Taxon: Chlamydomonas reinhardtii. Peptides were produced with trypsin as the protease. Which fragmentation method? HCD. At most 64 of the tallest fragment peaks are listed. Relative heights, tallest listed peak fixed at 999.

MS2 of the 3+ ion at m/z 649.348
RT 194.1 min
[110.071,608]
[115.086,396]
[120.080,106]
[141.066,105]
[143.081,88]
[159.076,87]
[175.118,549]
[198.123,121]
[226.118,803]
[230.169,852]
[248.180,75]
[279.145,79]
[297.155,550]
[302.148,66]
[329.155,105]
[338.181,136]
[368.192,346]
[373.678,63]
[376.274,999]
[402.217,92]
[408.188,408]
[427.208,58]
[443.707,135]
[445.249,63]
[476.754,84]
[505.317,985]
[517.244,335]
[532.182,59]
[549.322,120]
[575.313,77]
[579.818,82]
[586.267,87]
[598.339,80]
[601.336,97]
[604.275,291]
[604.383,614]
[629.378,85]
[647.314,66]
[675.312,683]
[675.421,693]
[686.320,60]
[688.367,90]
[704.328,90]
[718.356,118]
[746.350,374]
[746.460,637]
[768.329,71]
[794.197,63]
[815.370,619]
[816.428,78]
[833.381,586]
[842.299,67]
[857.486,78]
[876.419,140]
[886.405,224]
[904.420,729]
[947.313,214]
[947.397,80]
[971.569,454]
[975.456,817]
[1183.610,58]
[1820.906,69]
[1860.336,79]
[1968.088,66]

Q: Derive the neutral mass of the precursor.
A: It comes to 1945.022 Da, via (m/z − 1.00728) × 3.

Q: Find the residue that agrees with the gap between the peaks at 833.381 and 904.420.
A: It works out to 71.039, which fits alanine (A) (residue mass 71.037).

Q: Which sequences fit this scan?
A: [TMT6plex]-GN[Deamidated]DSAASAAPQAAVEK[TMT6plex] (confidence 98%)

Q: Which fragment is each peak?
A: AA-CO internal (115.086); SA-H2O internal (141.066); AA internal (143.081); SA internal (159.076); PQ-CO internal (198.123); PQ internal (226.118); intact tag (230.169); APQ internal (297.155); AAPQ internal (368.192); y1 (376.274); b2 (402.217); y2 (505.317); b3 (517.244); b4-H2O (586.267); b4 (604.275); y3 (604.383); a5 (647.314); b5 (675.312); y4 (675.421); a6 (718.356); b6 (746.350); y5 (746.460); b7-H2O (815.370); b7 (833.381); y6-NH3 (857.486); a8 (876.419); b8-H2O (886.405); b8 (904.420); y7 (971.569); b9 (975.456)

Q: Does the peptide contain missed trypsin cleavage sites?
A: Count: 0.

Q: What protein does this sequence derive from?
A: MIR domain-containing protein (CHLRE_16g665450v5, A0A2K3CTW4), residues 2881 to 2896.